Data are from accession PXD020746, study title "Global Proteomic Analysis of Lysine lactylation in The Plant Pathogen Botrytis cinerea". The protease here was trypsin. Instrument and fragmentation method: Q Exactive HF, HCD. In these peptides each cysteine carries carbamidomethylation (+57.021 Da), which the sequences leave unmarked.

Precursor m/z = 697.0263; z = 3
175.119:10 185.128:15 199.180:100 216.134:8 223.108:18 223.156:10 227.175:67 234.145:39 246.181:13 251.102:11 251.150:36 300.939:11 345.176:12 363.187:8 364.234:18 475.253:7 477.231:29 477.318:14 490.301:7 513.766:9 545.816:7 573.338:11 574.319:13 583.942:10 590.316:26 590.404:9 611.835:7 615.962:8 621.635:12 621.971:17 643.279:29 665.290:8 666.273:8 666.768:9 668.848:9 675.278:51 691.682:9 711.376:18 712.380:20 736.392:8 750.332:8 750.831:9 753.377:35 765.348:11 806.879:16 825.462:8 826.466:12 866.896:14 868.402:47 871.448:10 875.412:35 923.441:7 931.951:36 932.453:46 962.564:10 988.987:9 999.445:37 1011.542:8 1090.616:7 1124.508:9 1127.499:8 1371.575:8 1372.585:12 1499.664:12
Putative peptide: IILHLKDEQMDYLNESK (near certain, 99%)
Error: +0.4 ppm
Explained intensity: 68%
Precursor neutral mass: 2088.057 Da
Order not fixed by the main ion series: D7-E8, S16-K17
Assigned peaks: 199.180: a2, 216.134: y2-H2O, 223.156: int(LH-CO), 227.175: b2, 234.145: y2, 251.150: int(LH), 345.176: y3-H2O, 363.187: y3, 364.234: int(ILH), 477.231: y4, 477.318: b4, 545.816: b9++, 583.942: y14+++, 590.316: y5, 590.404: b5, 621.635: y15+++, 621.971: y15+++ M+1, 668.848: b11++, 750.332: y12++, 750.831: y12++ M+1, 753.377: y6, 806.879: y13++, 866.896: y14-NH3++, 868.402: y7, 875.412: y14++, 923.441: y15-NH3++, 931.951: y15++, 932.453: y15++ M+1, 962.564: b8, 999.445: y8, 1090.616: b9, 1127.499: y9, 1371.575: y11, 1372.585: y11 M+1, 1499.664: y12